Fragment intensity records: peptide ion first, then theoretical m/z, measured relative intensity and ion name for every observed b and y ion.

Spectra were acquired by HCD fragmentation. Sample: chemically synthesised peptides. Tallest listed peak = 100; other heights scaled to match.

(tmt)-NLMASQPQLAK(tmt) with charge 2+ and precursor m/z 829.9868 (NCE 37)
344.213	69	b1
376.276	53	y1
393.258	1	y5^2
447.313	37	y2
457.297	60	b2
560.397	20	y3
588.338	58	b3
658.384	3	y10^2
659.375	45	b4
688.456	7	y4
746.407	36	b5
785.508	100	y5
874.465	46	b6
913.567	5	y6
971.518	1	b7
1000.599	14	y7
1071.636	15	y8
1099.577	9	b8
1202.677	9	y9
1212.661	6	b9
1283.698	4	b10
1315.760	5	y10

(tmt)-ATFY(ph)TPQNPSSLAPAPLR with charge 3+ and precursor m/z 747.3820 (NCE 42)
175.119	57	y1
301.207	39	b1
369.237	11	y7^2
385.256	22	y3
402.255	49	b2
549.323	64	b3
553.346	100	y5
624.383	37	y6
737.467	19	y7
792.353	51	b4
824.499	32	y8
893.401	63	b5
911.531	31	y9
1008.584	68	y10
1122.627	15	y11

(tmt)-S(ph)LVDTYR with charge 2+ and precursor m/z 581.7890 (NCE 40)
175.119	72	y1
338.182	11	y2
397.169	14	b1
439.230	100	y3
510.253	2	b2
554.257	11	y4
609.321	6	b3
653.325	8	y5
724.348	8	b4
766.409	8	y6
825.396	1	b5

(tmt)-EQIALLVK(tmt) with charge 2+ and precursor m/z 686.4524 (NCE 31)
359.213	58	b1
376.276	100	y1
475.344	65	y2
487.271	67	b2
588.428	64	y3
600.355	67	b3
671.393	67	b4
701.512	51	y4
772.549	99	y5
784.477	78	b5
885.633	38	y6
897.561	83	b6
996.629	61	b7
1013.692	45	y7